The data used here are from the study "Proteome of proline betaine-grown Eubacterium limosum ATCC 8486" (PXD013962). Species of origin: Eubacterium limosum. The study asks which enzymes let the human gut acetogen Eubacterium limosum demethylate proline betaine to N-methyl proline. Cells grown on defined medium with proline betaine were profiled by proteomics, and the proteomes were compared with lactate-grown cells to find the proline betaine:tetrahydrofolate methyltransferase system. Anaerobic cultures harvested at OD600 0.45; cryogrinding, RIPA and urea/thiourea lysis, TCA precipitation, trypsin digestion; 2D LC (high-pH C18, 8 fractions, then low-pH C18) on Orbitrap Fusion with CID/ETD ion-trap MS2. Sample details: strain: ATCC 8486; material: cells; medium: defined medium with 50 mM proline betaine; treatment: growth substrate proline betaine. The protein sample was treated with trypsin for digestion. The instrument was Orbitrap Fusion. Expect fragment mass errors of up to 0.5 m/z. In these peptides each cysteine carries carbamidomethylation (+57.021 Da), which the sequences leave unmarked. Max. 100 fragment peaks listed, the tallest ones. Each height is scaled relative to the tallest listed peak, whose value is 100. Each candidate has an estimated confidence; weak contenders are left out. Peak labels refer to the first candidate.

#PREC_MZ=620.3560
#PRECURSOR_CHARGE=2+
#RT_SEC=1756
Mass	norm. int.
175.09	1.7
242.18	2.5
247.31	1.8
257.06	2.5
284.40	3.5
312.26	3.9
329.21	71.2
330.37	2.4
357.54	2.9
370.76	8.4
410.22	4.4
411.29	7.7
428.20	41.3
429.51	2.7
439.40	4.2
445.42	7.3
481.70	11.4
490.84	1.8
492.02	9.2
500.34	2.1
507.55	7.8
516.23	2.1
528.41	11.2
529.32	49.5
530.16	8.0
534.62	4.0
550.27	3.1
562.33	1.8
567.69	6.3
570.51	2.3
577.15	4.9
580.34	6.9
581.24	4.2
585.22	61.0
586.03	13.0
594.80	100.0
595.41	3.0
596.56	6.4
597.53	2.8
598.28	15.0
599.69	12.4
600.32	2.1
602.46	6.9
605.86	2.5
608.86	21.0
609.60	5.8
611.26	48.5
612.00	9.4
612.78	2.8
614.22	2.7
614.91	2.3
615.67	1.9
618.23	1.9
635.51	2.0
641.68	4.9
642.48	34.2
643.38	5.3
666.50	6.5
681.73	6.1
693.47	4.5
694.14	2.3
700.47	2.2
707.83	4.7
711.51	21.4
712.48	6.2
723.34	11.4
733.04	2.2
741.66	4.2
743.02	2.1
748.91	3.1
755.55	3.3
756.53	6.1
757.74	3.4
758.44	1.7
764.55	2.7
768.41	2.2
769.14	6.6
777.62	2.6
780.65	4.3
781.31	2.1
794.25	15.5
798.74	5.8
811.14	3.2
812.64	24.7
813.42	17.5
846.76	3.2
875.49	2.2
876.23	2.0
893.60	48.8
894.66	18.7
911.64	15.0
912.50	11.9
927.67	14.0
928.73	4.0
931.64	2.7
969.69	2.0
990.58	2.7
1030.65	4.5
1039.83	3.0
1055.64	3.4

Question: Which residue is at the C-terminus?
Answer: That is arginine (R).

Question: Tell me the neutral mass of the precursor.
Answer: Evaluating 2 × (m/z − 1.00728) gives 1238.697 Da.

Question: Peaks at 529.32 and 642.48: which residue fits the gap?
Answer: The interval measures 113.16 and matches leucine or isoleucine (L/I), residue mass 113.08.

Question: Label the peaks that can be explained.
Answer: 329.21 y3 | 529.32 y5 | 642.48 y6 | 755.55 y7 | 927.67 y9 | 1055.64 y11 | 528.41 y11 2+ | 585.22 y12 2+ | 242.18 b3 | 598.28 b7 | 711.51 b8 | 911.64 b10 | 312.26 y3-NH3 | 580.34 b7-H2O | 693.47 b8-H2O | 893.60 b10-H2O | 990.58 b11-H2O | 428.20 b5 or y4 | 812.64 y8 or b9 | 611.26 parent-H2O 2+ | 530.16 y5 isotope | 643.38 y6 isotope | 712.48 b8 isotope | 894.66 b10-H2O isotope | 928.73 y9 isotope

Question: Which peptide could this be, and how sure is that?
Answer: ALGADGLLTVPGR (confident, 99%)

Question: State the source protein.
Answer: Type 1 encapsulin shell protein (B2M23_04905, A0AAC9W2G4), residues 126 to 138.

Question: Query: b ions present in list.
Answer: b3, b7, b8 and b10.

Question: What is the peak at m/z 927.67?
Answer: m/z 927.67 corresponds to y9, i.e. the last 9 residues (DGLLTVPGR), charge 1+.

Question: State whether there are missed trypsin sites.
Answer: There are none.